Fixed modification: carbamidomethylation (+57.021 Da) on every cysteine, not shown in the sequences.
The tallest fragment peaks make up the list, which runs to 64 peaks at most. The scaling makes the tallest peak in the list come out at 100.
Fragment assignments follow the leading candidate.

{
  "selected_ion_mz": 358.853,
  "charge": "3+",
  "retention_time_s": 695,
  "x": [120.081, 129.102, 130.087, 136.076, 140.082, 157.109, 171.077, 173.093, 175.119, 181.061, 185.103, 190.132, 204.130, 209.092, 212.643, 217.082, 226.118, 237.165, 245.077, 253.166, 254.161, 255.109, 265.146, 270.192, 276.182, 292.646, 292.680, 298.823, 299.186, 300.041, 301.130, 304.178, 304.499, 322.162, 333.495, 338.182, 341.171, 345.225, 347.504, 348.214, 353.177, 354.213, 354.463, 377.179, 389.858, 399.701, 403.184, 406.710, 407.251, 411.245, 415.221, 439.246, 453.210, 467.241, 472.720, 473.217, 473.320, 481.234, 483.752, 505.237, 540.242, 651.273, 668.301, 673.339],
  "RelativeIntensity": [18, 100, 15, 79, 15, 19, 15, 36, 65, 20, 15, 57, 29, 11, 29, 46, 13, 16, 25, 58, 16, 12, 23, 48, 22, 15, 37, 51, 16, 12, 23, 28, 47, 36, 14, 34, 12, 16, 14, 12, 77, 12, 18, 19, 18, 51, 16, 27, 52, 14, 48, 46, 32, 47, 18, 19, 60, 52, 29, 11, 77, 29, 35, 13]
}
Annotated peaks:
y2 338.182
y3 453.210
y4 540.242
y5 668.301
y6^2 403.184
y7^2 481.234
b2 270.192
b3 407.251
b3^2 204.130
y5-17 651.273
y7-17^2 472.720
b2-17 253.166
precursor-17^3 353.177
imm Y 136.076
y7-17^2 13C 473.217
Hits:
1. IRHQSDRY [0.99]
Modifications: none | Theoretical neutral mass: 1073.5366 Da | Explained intensity: 33% | Backbone bonds with an ion: 6 of 7 | Organism: Trichoplusia ni | Measured neutral mass: 1073.537 Da | Termini: one end was not made by the enzyme | Order taken from the database: R7-Y8

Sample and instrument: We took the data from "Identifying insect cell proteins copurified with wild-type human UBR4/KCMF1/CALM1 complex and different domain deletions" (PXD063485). Organism(s): Trichoplusia ni. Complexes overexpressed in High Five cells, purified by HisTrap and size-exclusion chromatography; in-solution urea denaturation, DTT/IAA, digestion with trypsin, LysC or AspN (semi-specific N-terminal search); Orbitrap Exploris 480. Sample conditions: strain: High Five cells; material: purified recombinant human UBR4/KCMF1/CALM1 complex with copurified insect proteins; extract: HisTrap affinity and size-exclusion purification. The protein sample was treated with Asp-N for digestion. Instrument and fragmentation method: Orbitrap Exploris 480, HCD.